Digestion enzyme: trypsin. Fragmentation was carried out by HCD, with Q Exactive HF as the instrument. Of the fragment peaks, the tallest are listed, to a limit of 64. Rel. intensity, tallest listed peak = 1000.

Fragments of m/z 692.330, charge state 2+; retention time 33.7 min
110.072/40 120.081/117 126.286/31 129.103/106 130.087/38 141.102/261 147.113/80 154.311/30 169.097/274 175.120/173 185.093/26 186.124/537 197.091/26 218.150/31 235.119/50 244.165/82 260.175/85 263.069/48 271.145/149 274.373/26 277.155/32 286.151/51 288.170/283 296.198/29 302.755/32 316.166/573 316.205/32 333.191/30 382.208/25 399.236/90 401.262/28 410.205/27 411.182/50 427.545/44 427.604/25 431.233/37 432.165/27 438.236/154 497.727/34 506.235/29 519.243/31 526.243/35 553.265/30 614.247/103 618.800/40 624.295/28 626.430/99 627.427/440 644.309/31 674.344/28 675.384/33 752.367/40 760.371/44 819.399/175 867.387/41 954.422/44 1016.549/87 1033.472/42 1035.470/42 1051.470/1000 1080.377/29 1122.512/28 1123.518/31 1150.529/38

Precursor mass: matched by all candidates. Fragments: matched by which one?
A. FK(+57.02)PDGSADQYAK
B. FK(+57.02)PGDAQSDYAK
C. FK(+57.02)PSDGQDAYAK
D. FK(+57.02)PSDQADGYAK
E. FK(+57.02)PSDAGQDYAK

D - FK(+57.02)PSDQADGYAK. Matched b and y ions per candidate: 9 for A, 7 for B, 9 for C, 13 for D and 11 for E.

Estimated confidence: 0.90
Ion assignments:
120.08: F immonium
129.10: y1-H2O
130.09: y1-NH3
147.11: y1
218.15: y2
316.17: b2-NH3
333.19: b2
438.24: y4
526.24: y10^2+
553.27: y5
614.25: internal PSDQAD
618.80: y11^2+
624.30: y6
752.37: y7
760.37: b6
867.39: y8
954.42: y9
1033.47: y10-H2O
1051.47: y10